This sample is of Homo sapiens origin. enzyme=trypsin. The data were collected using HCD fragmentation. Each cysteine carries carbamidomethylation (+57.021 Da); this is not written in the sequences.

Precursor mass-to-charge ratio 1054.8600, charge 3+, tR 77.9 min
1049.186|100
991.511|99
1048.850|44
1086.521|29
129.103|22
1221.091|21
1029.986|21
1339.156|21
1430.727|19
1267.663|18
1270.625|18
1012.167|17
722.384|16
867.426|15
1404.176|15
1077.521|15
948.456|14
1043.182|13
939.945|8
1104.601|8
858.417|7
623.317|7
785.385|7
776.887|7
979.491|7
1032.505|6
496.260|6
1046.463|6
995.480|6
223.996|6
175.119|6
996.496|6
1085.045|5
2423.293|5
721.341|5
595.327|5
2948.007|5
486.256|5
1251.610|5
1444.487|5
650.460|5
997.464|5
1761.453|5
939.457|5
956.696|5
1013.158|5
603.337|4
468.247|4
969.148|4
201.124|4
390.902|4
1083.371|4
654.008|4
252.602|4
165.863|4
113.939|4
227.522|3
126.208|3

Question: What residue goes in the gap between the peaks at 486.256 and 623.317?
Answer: They sit 137.061 apart, and that matches histidine (H) (residue mass 137.059).

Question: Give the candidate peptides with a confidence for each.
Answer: EVKEHVGTDQFGNKYYYIPQYKNWR - 0.90

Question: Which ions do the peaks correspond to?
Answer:
precursor-NH3³⁺ 1049.186
y7 991.511
precursor-H2O³⁺ 1048.850
b18²⁺ 1086.521
y19²⁺ 1221.091
b17²⁺ 1029.986
y21²⁺ 1339.156
y10 1430.727
y9 1267.663
b6 722.384
b18-H2O²⁺ 1077.521
b16²⁺ 948.456
b16-NH3²⁺ 939.945
y8 1104.601
b5 623.317
b14²⁺ 785.385
y7²⁺ 496.260
b9 995.480
y1 175.119
b13²⁺ 721.341
b4 486.256
b16-H2O²⁺ 939.457
y4 603.337
b4-H2O 468.247
a2 201.124

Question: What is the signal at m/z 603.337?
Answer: That's y4 at m/z 603.337, in other words the last 4 residues (KNWR), charge 1+.

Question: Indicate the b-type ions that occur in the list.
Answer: b4, b5, b6, b9, b13, b14, b16, b17 and b18.

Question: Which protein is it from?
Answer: NADH dehydrogenase [ubiquinone] 1 alpha subcomplex assembly factor 2 (NDUFAF2, Q8N183), residues 18 to 42.

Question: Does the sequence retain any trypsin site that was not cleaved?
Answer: It contains 3, located after K3, K14 and K22.